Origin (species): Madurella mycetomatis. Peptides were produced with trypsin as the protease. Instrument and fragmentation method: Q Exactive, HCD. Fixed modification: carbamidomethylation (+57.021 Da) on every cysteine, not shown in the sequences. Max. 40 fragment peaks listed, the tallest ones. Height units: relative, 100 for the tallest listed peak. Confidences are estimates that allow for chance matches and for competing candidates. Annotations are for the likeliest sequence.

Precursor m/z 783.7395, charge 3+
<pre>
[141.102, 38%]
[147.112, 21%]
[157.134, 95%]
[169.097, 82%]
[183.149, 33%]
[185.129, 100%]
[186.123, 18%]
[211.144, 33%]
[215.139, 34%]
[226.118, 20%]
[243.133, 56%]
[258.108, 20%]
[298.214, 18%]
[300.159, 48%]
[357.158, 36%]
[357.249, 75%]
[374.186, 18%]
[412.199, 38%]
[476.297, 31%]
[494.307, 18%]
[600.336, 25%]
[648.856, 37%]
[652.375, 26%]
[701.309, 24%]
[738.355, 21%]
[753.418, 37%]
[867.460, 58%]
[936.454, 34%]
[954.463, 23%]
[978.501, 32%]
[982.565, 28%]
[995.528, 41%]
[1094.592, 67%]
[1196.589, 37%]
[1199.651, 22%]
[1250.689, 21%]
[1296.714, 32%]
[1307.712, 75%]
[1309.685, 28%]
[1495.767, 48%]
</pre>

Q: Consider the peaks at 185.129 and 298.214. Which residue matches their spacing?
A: That is a gap of 113.085, so it matches leucine or isoleucine (L/I) (residue mass 113.084).

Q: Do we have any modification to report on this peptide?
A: No modification to report.

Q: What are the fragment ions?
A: 141.102 = int(AP-28); 147.112 = y1; 157.134 = a2; 169.097 = int(AP); 183.149 = int(PI-28); 185.129 = b2; 211.144 = int(PI); 215.139 = int(LE-28); 226.118 = int(GAP); 243.133 = int(LE); 258.108 = int(EGA); 298.214 = b3; 357.158 = int(PAMG); 357.249 = y3; 476.297 = y4-18; 494.307 = y4; 652.375 = b7; 753.418 = y7; 867.460 = y8; 978.501 = y9-17; 995.528 = y9; 1094.592 = y10; 1250.689 = y12; 1307.712 = y13; 1495.767 = y15

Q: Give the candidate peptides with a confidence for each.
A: ALLEGAPAMGMGGVVQNTGTHPIK, probability 0.99

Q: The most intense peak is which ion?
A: The ion at m/z 185.129 is b2, corresponding to the first 2 residues (AL), charge 1+.

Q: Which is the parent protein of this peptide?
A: RNA-binding protein rnc1 (MMYC01_207902, A0A175VY58), residues 116 to 139.

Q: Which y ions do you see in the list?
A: y1, y3, y4, y7, y8, y9, y10, y12, y13 and y15.